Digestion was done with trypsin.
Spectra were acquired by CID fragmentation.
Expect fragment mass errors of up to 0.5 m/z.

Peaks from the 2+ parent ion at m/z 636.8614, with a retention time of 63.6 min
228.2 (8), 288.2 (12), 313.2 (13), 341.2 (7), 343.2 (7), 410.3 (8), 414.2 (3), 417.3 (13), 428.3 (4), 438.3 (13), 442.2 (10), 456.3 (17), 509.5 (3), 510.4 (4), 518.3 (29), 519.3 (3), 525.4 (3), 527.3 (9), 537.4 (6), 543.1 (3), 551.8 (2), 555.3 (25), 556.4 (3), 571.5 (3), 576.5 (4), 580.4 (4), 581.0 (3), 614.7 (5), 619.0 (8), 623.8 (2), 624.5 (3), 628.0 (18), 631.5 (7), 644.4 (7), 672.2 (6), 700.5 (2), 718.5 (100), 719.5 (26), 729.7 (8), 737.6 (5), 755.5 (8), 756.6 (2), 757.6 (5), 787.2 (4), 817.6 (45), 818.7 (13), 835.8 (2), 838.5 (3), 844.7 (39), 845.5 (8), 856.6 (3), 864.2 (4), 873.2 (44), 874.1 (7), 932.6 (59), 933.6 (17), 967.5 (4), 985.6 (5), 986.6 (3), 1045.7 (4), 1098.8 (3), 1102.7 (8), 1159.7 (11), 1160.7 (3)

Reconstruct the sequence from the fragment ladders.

Neutral precursor mass: 1271.708 Da, from m/z 636.8614 at charge 2+.

Reading from the C-terminal end, the y series starts at water plus a proton (19.018):
y2 288.2: +269.2 = a gap, perhaps L/I + R
y3 417.3: +129.1 = E
y4 518.3: +101.0 = T
y5 631.5: +113.2 = L/I
y6 718.5: +87.0 = S
y7 817.6: +99.1 = V
y8 932.6: +115.0 = D
y9 1045.7: +113.1 = L/I
y10 1102.7: +57.0 = G
y11 1159.7: +57.0 = G
Difference between MH+ and the last y ion: 113.0 = L/I

b ions: N-terminus first, starting mass one proton (1.007):
b ion 228.2: +227.2 = a gap, perhaps A + R, or K/Q + V, or L/I + N
b ion 341.2: +113.0 = L/I
b ion 456.3: +115.1 = D
b ion 555.3: +99.0 = V
b ion 755.5: +200.2 = a gap, perhaps A + E, or C + P, or L/I + S, or T + V
b ion 856.6: +101.1 = T
b ion 985.6: +129.0 = E
b ion 1098.8: +113.2 = L/I
What is left from the last b ion to MH+ less water: 155.9 = R

IGGLDVSLTELR matches; calculated mass 1271.709 Da. These steps cannot tell L from I.

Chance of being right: 0.99
What each peak is: y2 = 288.2, y3 = 417.3, y4 = 518.3, y5 = 631.5, y6 = 718.5, y7 = 817.6, y8 = 932.6, y9 = 1045.7, y10 = 1102.7, y11 = 1159.7, y11(2+) = 580.4, b3 = 228.2, b4 = 341.2, b5 = 456.3, b6 = 555.3, b8 = 755.5, b9 = 856.6, b10 = 985.6, b11 = 1098.8, y6-18 = 700.5, b5-18 = 438.3, b6-18 = 537.4, b8-18 = 737.6, b9-18 = 838.5, b10-18 = 967.5, a4 = 313.2, a5 = 428.3, p-18(2+) = 628.0, y4+i = 519.3, b6+i = 556.4, y6+i = 719.5, b8+i = 756.6, y7+i = 818.7, y8+i = 933.6, b10+i = 986.6, y11+i = 1160.7